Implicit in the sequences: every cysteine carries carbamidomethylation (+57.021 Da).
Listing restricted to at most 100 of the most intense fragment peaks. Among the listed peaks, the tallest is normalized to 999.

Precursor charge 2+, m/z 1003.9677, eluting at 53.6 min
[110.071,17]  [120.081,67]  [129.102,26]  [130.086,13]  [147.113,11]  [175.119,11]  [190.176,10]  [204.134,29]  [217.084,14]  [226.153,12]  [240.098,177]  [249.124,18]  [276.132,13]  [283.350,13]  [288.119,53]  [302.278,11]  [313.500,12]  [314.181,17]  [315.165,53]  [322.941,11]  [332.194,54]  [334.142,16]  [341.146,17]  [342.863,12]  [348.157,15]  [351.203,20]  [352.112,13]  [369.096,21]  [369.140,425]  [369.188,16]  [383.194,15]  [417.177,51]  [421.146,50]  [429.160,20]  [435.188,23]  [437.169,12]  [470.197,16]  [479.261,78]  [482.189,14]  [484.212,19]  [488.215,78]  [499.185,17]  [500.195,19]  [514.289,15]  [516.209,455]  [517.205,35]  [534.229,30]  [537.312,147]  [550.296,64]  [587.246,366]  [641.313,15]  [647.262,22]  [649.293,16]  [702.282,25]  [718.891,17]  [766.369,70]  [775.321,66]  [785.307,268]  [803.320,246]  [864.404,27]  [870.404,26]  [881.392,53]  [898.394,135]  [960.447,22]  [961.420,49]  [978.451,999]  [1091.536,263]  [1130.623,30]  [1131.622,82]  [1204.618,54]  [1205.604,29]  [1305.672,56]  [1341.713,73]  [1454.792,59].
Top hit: (pyro)-QQEFADTLLPDSEAFQGK (very strong)
Share of listed intensity explained: 82%
Bonds covered: 15 of 17
Protein: DnaJ homolog subfamily C member 16 (DNAJC16, Q9Y2G8)
Location: 427-444
Organism: Homo sapiens
Measured neutral mass: 2005.921 Da
Residues the ladder does not order: Q1-Q2, S12-E13
Peak identities: y1 = 147.113, y2 = 204.134, y3 = 332.194, y4 = 479.261, y5 = 550.296, y7 = 766.369, y8 = 881.392, y9 = 978.451, y10 = 1091.536, y11 = 1204.618, y12 = 1305.672, b2 = 240.098, b3 = 369.140, b4 = 516.209, b5 = 587.246, b7 = 803.320, y1-18 = 129.102, y1-17 = 130.086, y3-18 = 314.181, y3-17 = 315.165, y9-18 = 960.447, y9-17 = 961.420, b3-17 = 352.112, b4-17 = 499.185, b7-18 = 785.307, b8-18 = 898.394, a3 = 341.146, a4 = 488.215, a7 = 775.321, int(DT) = 217.084, int(FQ) = 276.132, int(ADT) = 288.119, int(FAD) = 334.142, int(EFA) = 348.157, int(PDSE) = 429.160, int(FADT) = 435.188, int(PDSEA) = 500.195, int(PDSEAF) = 647.262, immonium F = 120.081

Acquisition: The sample was taken from Homo sapiens. The sample was digested using trypsin. Dissociation method: HCD.